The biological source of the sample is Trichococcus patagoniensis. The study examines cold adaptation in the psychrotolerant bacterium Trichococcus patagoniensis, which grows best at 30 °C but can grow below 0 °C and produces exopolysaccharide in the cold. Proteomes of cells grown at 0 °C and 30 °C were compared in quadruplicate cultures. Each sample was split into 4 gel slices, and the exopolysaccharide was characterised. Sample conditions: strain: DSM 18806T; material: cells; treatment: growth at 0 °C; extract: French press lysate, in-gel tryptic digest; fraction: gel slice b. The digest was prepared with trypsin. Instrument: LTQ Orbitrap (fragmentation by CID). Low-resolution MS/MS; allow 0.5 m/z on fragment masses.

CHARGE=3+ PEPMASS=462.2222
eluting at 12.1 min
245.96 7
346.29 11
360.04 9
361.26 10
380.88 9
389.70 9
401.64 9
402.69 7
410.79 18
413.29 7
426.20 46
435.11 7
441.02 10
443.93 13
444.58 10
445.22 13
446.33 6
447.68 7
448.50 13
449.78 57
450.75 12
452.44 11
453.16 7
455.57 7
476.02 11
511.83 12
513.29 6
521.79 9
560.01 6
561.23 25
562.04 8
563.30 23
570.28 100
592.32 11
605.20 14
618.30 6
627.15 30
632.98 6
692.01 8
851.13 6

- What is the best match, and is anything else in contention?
  MNPHTPM(+15.99)VTGQR
ID confidence: high, 99%

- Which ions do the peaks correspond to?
    360.04 y3
  453.16 y8++
  521.79 y9++
  570.28 y10++
  380.88 y10+++
  627.15 y11++
  245.96 b2
  413.29 b7++
  618.30 y11-H2O++
  563.30 b5-H2O

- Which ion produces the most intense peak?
  Ion: y10++. m/z: 570.28. Corresponds to the last 10 residues (PHTPMVTGQR), charge 2+.

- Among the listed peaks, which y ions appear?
  y3, y8, y9, y10 and y11.

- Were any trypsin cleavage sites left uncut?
  It has none.